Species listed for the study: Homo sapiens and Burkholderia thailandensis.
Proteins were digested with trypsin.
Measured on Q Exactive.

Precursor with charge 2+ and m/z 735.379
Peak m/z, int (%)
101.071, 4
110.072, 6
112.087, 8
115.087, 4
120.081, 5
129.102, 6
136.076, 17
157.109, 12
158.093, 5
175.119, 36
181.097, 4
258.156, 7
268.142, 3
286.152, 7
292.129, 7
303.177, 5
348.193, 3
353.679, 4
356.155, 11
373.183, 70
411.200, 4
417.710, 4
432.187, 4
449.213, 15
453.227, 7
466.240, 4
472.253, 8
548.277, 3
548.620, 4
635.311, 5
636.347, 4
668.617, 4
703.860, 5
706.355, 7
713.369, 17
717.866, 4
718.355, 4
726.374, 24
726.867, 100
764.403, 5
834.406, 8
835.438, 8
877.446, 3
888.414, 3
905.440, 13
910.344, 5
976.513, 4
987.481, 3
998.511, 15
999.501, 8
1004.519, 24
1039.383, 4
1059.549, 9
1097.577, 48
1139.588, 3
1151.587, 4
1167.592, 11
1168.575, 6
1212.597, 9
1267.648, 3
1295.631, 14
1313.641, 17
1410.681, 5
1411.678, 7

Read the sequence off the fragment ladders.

The precursor sits at m/z 735.379 with charge 2+, so the neutral mass is 1468.743 Da.

y series, C-terminal residue first, counted from water plus a proton (19.018):
y1 175.119: +156.101 = R
y2 303.177: +128.058 = Q
y3 466.240: +163.063 = Y
y5 636.347: +170.107 = possibly A + V, or G + L/I (order not shown)
y6 764.403: +128.056 = Q
y7 835.438: +71.035 = A
y8 998.511: +163.073 = Y
y9 1097.577: +99.066 = V
y10 1212.597: +115.020 = D
y11 1313.641: +101.044 = T
What is left from the last y ion to MH+: 156.11 = R

b series from the N-terminal end, starting value H+ (1.007):
b2 258.156: +257.149 = possibly E + K, or R + T (order not shown)
b3 373.183: +115.027 = D
b4 472.253: +99.070 = V
b5 635.311: +163.058 = Y
b6 706.355: +71.044 = A
b7 834.406: +128.051 = Q
b8 905.440: +71.034 = A
b9 1004.519: +99.079 = V
b10 1167.592: +163.073 = Y
b11 1295.631: +128.039 = Q
MH+ minus water minus the last b ion: 156.11 = R

The peptide assignment is RTDVYAQAVYQR, for which the calculated mass is 1468.742 Da.

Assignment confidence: 99%
Peak labels: y1 (175.119) | y2 (303.177) | y3 (466.240) | y5 (636.347) | y6 (764.403) | y7 (835.438) | y8 (998.511) | y9 (1097.577) | y10 (1212.597) | y11 (1313.641) | b2 (258.156) | b3 (373.183) | b4 (472.253) | b5 (635.311) | b6 (706.355) | b6^2+ (353.679) | b7 (834.406) | b7^2+ (417.710) | b8 (905.440) | b8^2+ (453.227) | b9 (1004.519) | b10 (1167.592) | b11 (1295.631) | y1-H2O (157.109) | y1-NH3 (158.093) | y2-NH3 (286.152) | y3-NH3 (449.213) | y4-NH3 (548.277) | b3-NH3 (356.155) | b8-NH3 (888.414) | b9-NH3 (987.481) | a8 (877.446) | a10 (1139.588) | a11 (1267.648) | prec-H2O^2+ (726.374) | prec-NH3^2+ (726.867) | internal YQ (292.129) | imm(Q) (101.071) | imm(R-NH3) (112.087) | imm(Y) (136.076)